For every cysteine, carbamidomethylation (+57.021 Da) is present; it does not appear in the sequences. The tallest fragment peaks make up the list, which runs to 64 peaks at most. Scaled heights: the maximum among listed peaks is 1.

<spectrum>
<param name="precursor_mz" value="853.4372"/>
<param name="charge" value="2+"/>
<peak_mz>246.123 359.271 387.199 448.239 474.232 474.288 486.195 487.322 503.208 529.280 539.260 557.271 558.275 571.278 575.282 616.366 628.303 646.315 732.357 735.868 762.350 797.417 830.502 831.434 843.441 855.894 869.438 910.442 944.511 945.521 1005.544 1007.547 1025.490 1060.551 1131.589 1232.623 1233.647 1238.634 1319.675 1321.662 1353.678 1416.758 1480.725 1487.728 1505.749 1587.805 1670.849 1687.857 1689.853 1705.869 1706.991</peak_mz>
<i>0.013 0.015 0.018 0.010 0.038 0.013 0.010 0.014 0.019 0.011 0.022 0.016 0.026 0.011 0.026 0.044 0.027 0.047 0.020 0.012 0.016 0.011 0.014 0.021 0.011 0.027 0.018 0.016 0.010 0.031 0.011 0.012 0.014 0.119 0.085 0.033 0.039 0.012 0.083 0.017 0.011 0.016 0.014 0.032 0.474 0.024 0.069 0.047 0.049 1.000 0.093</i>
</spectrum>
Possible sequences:
  TVWSTADDK(+86.04)EQLVK 90%
PTMs: hydroxyisobutyrylation on K9 | Monoisotopic mass: 1704.8570 Da | Precursor mass error: +1.7 ppm | Share of listed intensity explained: 75% | Bond coverage: 10 of 13 | Protein match: Kunitz-type protease inhibitor 2 (Spint2, Q9WU03) | Residues: 234-247 | Protein's organism: Mus musculus | Observed mass: 1704.860 Da | Order not fixed by the main ion series: T1-V2, L12-K14
Peak annotations:
359.271	y3
487.322	y4
616.366	y5
830.502	y6
945.521	y7
1060.551	y8
1131.589	y9
1232.623	y10
1319.675	y11
1505.749	y12
387.199	b3
474.232	b4
575.282	b5
646.315	b6
1487.728	y12-H2O
1587.805	y13-NH3
557.271	b5-H2O
628.303	b6-H2O
1705.869	p

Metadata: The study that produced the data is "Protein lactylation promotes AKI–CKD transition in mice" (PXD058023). The sample under study is from Mus musculus. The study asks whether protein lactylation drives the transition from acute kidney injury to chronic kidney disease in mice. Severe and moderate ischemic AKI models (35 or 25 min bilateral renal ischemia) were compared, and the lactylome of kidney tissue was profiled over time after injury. Peptides were generated by digestion with trypsin. The data come from timsTOF Pro. Fragment m/z values are singly charged equivalents where a charge could be assigned, and as recorded otherwise.